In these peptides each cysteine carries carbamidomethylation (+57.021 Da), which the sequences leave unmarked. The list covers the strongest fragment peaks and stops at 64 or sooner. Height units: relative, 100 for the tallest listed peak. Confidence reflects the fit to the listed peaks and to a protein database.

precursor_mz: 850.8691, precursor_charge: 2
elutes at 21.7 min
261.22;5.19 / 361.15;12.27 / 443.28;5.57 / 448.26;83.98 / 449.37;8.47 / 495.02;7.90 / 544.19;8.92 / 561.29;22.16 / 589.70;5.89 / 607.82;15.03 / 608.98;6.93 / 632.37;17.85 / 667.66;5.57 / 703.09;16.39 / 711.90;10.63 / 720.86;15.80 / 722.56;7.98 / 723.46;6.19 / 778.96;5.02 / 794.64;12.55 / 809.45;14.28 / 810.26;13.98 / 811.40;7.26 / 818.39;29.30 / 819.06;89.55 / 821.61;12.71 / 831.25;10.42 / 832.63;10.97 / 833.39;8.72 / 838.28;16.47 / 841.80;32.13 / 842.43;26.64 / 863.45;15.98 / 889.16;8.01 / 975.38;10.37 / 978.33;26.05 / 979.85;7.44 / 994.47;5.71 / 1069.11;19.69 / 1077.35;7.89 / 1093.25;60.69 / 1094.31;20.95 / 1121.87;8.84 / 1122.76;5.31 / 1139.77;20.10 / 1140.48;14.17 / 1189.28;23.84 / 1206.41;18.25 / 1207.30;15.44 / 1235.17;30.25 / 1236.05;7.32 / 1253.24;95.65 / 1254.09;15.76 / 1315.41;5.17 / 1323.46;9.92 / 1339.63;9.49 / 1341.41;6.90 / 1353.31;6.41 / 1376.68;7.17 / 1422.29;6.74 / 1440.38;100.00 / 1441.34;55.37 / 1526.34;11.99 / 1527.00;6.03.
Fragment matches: 261.22 b2, 361.15 y3, 448.26 y4, 449.37 y4 isotope, 495.02 b4, 544.19 y5-NH3, 561.29 y5, 632.37 y6, 703.09 y7, 711.90 y13-H2O^2, 720.86 y13^2, 838.28 b7, 841.80 p-H2O^2, 863.45 y8, 978.33 y9, 1069.11 b9, 1093.25 y10, 1094.31 y10 isotope, 1140.48 b10, 1206.41 y11, 1207.30 y11 isotope, 1253.24 b11, 1254.09 b11 isotope, 1353.31 y12, 1422.29 y13-H2O, 1440.38 y13, 1441.34 y13 isotope, 1526.34 b14
Candidates:
1) LM[Oxidation]SM[Oxidation]IDDCAAISGER	99%
Modifications: oxidation on M2 and oxidation on M4
Taxon: Trichococcus patagoniensis
Residues whose order the peaks leave open: L1-M2, G13-E14

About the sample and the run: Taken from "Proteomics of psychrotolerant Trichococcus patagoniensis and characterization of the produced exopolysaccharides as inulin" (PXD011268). Source organism: Trichococcus patagoniensis. Experimental condition: strain: DSM 18806T; material: cells; treatment: growth at 30 °C; extract: French press lysate, in-gel tryptic digest; fraction: gel slice d. Protease: trypsin. Peptides were fragmented with CID and the spectra were recorded on LTQ Orbitrap. Expect fragment mass errors of up to 0.5 m/z.